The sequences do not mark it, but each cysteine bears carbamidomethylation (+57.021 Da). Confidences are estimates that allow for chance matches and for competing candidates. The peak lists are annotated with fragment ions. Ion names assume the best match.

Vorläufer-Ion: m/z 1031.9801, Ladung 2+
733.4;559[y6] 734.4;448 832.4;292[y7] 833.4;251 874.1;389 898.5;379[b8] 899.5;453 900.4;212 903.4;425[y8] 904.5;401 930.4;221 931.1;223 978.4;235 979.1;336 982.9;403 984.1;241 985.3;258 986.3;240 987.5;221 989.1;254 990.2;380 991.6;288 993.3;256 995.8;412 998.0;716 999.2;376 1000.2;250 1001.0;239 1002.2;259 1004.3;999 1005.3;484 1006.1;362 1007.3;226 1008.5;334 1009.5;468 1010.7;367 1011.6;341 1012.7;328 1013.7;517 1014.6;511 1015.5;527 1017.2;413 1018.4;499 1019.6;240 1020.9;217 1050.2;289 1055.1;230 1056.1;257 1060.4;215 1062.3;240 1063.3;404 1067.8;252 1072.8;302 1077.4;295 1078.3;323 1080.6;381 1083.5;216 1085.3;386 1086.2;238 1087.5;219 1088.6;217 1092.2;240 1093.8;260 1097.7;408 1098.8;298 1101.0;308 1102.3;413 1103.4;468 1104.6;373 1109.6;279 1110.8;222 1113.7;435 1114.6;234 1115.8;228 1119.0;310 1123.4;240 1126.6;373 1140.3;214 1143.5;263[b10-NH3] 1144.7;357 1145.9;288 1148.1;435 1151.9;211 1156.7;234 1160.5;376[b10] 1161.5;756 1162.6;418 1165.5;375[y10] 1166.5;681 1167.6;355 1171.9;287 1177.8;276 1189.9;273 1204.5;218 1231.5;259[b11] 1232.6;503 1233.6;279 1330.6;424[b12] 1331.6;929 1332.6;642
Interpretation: ANVAWQDIDFAVDENGLW
P(correct): 90%
PTMs: none
Molecular formula: C94H131N23O30
Theoretical neutral mass: 2061.9432 Da
Backbone bonds with an ion: 4 of 17
Protein's organism: Homo sapiens
Stretches of unproven order: A1-I8, D9-F10, D13-W18

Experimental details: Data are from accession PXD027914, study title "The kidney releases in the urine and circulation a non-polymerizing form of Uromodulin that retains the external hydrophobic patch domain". The sample comes from Homo sapiens. Cleaved with chymotrypsin. Fragmentation by CID. Expect fragment mass errors of up to 0.5 m/z.